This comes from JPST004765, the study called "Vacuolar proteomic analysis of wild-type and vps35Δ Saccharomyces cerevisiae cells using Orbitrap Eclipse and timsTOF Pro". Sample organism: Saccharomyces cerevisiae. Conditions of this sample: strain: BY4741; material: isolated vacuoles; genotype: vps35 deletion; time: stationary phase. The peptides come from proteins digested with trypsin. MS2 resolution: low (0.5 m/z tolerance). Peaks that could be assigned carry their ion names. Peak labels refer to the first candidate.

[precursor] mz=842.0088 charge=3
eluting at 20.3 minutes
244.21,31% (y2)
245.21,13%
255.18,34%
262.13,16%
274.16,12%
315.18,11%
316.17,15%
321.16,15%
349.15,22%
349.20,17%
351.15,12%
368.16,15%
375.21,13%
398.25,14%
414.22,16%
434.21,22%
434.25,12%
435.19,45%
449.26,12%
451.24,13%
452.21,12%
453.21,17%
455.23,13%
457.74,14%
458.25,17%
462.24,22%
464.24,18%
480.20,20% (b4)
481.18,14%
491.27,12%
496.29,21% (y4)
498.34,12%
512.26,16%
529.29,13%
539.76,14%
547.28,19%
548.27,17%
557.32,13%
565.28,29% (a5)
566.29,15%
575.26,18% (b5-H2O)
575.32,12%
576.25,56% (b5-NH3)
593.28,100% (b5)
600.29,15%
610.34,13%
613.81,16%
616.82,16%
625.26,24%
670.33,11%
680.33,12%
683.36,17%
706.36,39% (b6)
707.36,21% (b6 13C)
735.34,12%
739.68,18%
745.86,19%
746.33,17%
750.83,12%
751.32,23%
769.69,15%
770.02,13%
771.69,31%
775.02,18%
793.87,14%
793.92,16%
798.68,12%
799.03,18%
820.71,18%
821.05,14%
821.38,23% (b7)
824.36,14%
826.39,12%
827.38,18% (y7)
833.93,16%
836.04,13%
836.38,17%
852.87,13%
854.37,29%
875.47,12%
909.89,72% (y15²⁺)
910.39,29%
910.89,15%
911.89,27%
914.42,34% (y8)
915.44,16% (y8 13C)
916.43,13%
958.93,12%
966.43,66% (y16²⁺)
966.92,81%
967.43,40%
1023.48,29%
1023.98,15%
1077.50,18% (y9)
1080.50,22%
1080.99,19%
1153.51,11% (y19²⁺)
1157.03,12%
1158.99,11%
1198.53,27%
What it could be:
* MSM(+15.99)NLIDGFDC(+57.02)FYSTDDHDPK (90%)
* M(+15.99)SMNLIDGFDC(+57.02)FYSTDDHDPK (10%)
The doubt is over which residue is modified.
Monoisotopic mass: 2523.0029 Da
Cleavages seen: 10 of 20
Protein match: Vacuolar v-SNARE NYV1 (NYV1, Q12255)